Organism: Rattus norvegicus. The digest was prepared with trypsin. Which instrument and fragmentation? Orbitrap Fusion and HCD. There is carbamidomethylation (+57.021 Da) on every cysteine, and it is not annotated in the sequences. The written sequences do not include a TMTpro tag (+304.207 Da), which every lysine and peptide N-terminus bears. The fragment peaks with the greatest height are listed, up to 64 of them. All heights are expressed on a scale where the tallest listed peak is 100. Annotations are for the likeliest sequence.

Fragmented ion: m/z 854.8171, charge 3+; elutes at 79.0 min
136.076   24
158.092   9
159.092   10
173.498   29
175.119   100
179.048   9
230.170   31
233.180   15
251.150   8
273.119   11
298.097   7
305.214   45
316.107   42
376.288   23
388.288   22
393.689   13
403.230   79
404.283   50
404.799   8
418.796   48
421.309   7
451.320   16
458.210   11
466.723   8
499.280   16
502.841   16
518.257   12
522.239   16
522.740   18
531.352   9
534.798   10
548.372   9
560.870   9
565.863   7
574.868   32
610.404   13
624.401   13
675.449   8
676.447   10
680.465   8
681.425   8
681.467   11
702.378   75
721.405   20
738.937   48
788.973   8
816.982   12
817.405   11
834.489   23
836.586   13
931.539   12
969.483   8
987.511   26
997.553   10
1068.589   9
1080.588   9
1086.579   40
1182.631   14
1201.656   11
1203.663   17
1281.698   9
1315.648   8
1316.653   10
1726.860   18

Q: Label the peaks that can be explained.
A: 175.119 y1, 403.230 y3, 518.257 y4, 702.378 y6, 817.405 y7, 987.511 y9, 1086.579 y10, 1315.648 y12, 1726.860 y17, 404.283 b1, 836.586 b2, 418.796 b2²⁺, 502.841 b4²⁺, 531.352 b5²⁺, 574.868 b6²⁺, 624.401 b7²⁺, 681.425 b8²⁺, 738.937 b9²⁺, 816.982 b11²⁺, 158.092 y1-NH3, 273.119 y2-NH3, 565.863 b6-H2O²⁺, 376.288 a1, 305.214 cleaved tag, 1316.653 y12 M+1

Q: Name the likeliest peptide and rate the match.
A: VKPAGSVNDVGLDALDLDR
Estimated confidence: very high, 99%

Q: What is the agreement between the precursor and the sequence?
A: Calculated m/z 854.8176 implies an error of -0.6 ppm.

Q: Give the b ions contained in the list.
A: b1, b2, b4, b5, b6, b7, b8, b9 and b11.

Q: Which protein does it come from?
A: Ena/VASP-like protein (Evl, O08719), residues 368 to 386; number of other genes with the same peptide: 1.